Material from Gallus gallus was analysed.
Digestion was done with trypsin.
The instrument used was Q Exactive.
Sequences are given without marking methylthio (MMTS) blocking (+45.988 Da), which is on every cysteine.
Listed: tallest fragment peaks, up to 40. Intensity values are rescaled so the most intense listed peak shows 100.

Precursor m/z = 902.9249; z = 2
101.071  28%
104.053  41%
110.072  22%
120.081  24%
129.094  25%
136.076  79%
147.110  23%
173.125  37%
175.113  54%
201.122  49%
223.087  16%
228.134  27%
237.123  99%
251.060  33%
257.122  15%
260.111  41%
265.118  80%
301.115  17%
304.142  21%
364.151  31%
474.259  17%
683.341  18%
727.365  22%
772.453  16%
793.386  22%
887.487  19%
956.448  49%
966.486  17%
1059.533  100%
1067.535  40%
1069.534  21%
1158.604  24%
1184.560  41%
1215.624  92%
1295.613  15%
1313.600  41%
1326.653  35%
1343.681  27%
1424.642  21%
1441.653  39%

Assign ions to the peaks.
793.39 y6 | 956.45 y7 +Y | 1069.53 y8 +I | 1184.56 y9 +D | 1313.60 y10 +E | 1441.65 y11 +Q | 265.12 b2 +TY | 1424.64 y11-17 | 237.12 a2 | 101.07 Q immonium | 120.08 F immonium | 136.08 Y immonium

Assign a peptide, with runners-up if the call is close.
TYVQEDIYNEFVER
Confidence: very strong
Further peaks fit a co-eluting peptide: SLMQQGVGDDEELLLR [z=2] - 201.12 b2 | 772.45 y6 | 887.49 y7 | 1059.53 y9 | 1158.60 y10 | 1215.62 y11 | 1343.68 y12